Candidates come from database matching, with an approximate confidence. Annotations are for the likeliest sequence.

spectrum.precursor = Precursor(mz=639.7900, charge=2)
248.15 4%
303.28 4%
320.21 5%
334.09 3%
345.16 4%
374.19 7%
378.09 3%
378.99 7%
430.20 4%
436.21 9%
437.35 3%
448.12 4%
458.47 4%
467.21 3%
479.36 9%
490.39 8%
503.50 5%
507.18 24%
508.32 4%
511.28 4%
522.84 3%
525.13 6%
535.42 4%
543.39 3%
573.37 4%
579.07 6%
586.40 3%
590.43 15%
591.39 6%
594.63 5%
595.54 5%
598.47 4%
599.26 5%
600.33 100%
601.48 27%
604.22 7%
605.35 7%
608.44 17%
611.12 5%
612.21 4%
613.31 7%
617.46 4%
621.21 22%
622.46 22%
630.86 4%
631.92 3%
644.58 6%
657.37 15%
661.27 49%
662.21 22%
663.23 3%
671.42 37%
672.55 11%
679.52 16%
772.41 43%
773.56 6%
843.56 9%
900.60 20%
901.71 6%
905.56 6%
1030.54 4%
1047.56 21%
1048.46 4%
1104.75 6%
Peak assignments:
y2 +QR: 303.28
y3 +A: 374.19
y4 +E: 503.50
y5 +P: 600.33
y6 +A: 671.42
y7 +T: 772.41
y8 +A: 843.56
y9 +G: 900.60
y10 +M[Oxidation]: 1047.56
b4: 436.21
b5 +A: 507.18
b6 +T: 608.44
b7 +A: 679.52
b9 +PE: 905.56
y10-NH3: 1030.54
b6-H2O: 590.43
b7-H2O: 661.27
a5: 479.36
b4 iso1: 437.35
b5 iso1: 508.32
b6-H2O iso1: 591.39
y5 iso1: 601.48
b7-H2O iso1: 662.21
y6 iso1: 672.55
y7 iso1: 773.56
y9 iso1: 901.71
y10 iso1: 1048.46
Candidates, best first:
1) [Carbamidomethyl]-SSM[Oxidation]GATAPEAQR, 70%

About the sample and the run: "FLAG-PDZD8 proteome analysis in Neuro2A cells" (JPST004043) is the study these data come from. The sample under study is from Mus musculus. Recorded for this sample: strain: Neuro2A; material: anti-FLAG immunoprecipitate from whole cell extract; extract: anti-FLAG affinity purification, SDS-PAGE. Protease used: trypsin. Tandem mass spectra were obtained on LTQ Orbitrap. Fragments were measured at unit resolution, so match them within 0.5 m/z.